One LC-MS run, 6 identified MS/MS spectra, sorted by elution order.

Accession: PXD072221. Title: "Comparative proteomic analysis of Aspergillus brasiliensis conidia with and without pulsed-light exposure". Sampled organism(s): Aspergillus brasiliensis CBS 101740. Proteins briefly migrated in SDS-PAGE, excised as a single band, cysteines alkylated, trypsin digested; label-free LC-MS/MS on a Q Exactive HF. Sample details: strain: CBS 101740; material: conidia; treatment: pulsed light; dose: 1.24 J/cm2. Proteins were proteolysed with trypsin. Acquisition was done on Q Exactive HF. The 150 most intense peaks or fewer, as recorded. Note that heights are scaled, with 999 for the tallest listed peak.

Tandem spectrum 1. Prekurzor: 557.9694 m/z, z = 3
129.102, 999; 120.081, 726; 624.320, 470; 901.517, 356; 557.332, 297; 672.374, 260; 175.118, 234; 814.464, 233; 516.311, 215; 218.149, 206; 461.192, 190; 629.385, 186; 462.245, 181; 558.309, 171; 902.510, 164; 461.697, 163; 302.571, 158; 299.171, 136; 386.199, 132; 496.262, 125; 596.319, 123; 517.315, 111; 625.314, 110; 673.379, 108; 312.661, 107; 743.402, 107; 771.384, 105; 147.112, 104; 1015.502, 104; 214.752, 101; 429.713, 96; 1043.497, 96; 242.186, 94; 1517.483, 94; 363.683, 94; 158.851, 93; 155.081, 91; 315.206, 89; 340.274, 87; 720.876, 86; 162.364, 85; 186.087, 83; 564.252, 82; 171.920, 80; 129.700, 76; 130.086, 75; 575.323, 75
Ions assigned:
120.081,F immonium
155.081,internal PG
186.087,internal GQ
218.149,y2
242.186,internal IK
299.171,internal GGAL
312.661,b6++
315.206,y7++
386.199,b7++
429.713,b8++
496.262,b5
516.311,y6
517.315,y6 isotope
596.319,a6
624.320,b6
629.385,y7
771.384,b7
814.464,y10
901.517,y11
1015.502,a11
1043.497,b11
ID: RPGGQQFSGGALGGAIKA (90%)
Modifications: none
Calculated monoisotopic mass: 1670.8853 Da
Backbone bonds with an ion: 7 of 17
Neutral mass: 1670.886 Da

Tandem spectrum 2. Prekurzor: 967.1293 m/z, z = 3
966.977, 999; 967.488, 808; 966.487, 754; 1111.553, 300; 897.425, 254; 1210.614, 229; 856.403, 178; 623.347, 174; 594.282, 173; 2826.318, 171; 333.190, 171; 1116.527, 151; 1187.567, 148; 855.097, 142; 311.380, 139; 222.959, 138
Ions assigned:
594.282,b10++
623.347,y5
856.403,b7
897.425,y7
1111.553,y9
1116.527,b9
1187.567,b10
1210.614,y10
ID: RVDNLEEM[Oxidation]LAQC[Carbamidomethyl]DVVTINC[Carbamidomethyl]PLHEK (90%)
Modifications: oxidation on M8, carbamidomethylation on C12 and carbamidomethylation on C19
Calculated monoisotopic mass: 2898.3674 Da
Backbone bonds with an ion: 7 of 23
Neutral mass: 2898.366 Da

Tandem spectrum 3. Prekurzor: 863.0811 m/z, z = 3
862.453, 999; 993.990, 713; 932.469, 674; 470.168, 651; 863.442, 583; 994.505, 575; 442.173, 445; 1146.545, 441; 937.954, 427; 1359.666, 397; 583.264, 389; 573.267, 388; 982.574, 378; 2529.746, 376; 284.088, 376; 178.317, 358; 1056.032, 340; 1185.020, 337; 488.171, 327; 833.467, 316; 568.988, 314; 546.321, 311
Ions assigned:
284.088,b3-H2O
470.168,b4-H2O
488.171,b4
546.321,y5
932.469,y9
993.990,y19++
1146.545,y11
1359.666,y14
ID: EGDWILFTHEGGVDVGDVDAKAEK (90%)
Modifications: none
Calculated monoisotopic mass: 2586.2238 Da
Backbone bonds with an ion: 6 of 23
Neutral mass: 2586.221 Da

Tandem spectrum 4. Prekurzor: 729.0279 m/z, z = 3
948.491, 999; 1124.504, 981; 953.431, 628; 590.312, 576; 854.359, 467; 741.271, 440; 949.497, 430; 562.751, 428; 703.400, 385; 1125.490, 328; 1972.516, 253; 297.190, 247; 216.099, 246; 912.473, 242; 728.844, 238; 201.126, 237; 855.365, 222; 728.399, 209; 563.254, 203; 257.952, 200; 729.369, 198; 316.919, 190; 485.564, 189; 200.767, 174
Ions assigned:
216.099,internal TN
562.751,b11++
563.254,b11++ isotope
590.312,y5
703.400,y6
741.271,b7
854.359,b8
855.365,b8 isotope
948.491,y9
949.497,y9 isotope
953.431,b9
1124.504,b11
ID: [Acetyl]-SGTNDHSLVNGIGSTISQVEK (90%)
Modifications: acetylation on the N-terminus
Calculated monoisotopic mass: 2184.0659 Da
Backbone bonds with an ion: 7 of 20
Neutral mass: 2184.062 Da

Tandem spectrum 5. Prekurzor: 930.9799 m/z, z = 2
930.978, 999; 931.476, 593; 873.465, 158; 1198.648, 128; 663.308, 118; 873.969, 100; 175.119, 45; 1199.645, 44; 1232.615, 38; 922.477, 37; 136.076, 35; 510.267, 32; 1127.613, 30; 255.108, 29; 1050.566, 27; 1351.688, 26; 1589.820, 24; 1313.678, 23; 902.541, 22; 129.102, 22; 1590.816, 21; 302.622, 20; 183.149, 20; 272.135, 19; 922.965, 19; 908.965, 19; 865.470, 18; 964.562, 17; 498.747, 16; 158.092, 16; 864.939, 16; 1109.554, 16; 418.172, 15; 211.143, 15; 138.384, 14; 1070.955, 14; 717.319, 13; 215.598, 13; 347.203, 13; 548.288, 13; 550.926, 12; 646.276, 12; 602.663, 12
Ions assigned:
136.076,Y immonium
158.092,y1-NH3
175.119,y1
255.108,b2-NH3
272.135,b2
347.203,y3
418.172,b3-NH3
498.747,b8++
510.267,y4
548.288,b4
646.276,b5-NH3
663.308,b5
717.319,b6-NH3
865.470,y7
873.465,y14++
873.969,y14++ isotope
930.978,prec++
931.476,prec++ isotope
1109.554,b9
1127.613,y9
1198.648,y10
1199.645,y10 isotope
1313.678,y11
1351.688,b11
1589.820,y13
1590.816,y13 isotope
ID: DRYLDAYVLLEYTAR (99%)
Modifications: none
Calculated monoisotopic mass: 1859.9418 Da
Backbone bonds with an ion: 10 of 14
Neutral mass: 1859.945 Da

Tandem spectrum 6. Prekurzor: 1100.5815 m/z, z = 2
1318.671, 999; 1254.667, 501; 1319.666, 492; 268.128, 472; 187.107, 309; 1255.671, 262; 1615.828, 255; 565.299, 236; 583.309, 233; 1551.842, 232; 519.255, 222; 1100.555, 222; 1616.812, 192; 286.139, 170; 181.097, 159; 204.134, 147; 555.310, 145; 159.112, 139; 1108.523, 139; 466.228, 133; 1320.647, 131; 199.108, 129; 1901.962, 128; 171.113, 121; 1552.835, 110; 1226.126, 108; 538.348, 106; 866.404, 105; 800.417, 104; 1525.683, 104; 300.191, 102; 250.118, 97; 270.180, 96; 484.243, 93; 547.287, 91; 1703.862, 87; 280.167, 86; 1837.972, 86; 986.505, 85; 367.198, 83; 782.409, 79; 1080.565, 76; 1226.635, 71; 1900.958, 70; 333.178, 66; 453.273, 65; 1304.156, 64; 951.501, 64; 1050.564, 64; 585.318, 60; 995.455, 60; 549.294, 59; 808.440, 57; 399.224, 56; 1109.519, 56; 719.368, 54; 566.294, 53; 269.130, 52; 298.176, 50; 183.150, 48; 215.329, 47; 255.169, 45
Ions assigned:
159.112,a2
187.107,b2
204.134,y2
268.128,internal PTS-H2O
269.130,internal PTS-H2O isotope
280.167,internal PTV-H2O
286.139,internal PTS
298.176,internal PTV
300.191,b3
333.178,y3
399.224,internal IPTS
484.243,internal PTSPT
519.255,y4
583.309,internal PTSPTV
585.318,b6
719.368,y6
866.404,y7
995.455,y8
1108.523,y9
1109.519,y9 isotope
1254.667,y11-CH4SO
1255.671,y11-CH4SO isotope
1318.671,y11
1319.666,y11 isotope
1551.842,y14-CH4SO
1552.835,y14-CH4SO isotope
1615.828,y14
1900.958,y17
1901.962,y17 isotope
ID: SVIPTSPTVPLLEM[Oxidation]TVWEGK (99%)
Modifications: oxidation on M14
Calculated monoisotopic mass: 2199.1497 Da
Backbone bonds with an ion: 11 of 19
Neutral mass: 2199.148 Da